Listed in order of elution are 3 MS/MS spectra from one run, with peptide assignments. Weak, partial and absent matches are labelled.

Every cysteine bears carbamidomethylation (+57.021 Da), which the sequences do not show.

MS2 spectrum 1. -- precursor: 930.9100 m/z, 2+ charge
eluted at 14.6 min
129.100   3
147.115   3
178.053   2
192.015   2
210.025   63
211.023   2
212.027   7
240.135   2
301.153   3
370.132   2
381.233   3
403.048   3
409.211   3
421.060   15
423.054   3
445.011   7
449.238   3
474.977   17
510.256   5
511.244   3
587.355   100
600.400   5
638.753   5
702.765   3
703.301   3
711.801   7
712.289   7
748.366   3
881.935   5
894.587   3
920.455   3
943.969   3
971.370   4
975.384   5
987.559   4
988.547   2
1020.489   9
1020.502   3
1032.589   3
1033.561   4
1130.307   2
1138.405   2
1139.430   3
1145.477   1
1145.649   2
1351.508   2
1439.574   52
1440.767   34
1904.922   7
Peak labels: no assignments
Shortlist: unassigned

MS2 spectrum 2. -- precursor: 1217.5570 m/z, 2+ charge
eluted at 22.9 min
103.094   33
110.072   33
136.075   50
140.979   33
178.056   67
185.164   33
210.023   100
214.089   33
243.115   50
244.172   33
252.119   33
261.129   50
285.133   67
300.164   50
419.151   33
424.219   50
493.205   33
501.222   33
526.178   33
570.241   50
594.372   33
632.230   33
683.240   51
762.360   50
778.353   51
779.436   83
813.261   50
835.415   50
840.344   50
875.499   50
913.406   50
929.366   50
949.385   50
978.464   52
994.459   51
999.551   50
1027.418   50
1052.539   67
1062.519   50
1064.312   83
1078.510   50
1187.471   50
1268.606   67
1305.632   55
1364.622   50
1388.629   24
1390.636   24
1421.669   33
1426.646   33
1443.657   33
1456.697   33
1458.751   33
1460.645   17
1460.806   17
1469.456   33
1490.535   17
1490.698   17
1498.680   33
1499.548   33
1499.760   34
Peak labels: no assignments
Shortlist: not identified

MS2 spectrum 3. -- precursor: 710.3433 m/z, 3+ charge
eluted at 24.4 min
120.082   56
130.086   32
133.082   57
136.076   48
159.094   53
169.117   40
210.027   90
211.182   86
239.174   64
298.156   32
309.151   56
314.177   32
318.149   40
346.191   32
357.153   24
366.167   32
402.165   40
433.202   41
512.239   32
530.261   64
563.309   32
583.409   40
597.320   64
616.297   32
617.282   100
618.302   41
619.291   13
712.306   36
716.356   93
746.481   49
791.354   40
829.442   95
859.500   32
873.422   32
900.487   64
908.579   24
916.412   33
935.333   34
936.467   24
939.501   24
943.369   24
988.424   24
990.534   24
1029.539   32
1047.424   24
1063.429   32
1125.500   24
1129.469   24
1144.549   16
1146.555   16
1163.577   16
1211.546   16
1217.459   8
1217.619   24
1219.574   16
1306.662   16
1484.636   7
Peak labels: no assignments
Shortlist: no peptide assigned

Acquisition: Source species: Bacillus thuringiensis. Digestion protease: trypsin. What were the spectra measured on? TripleTOF 6600.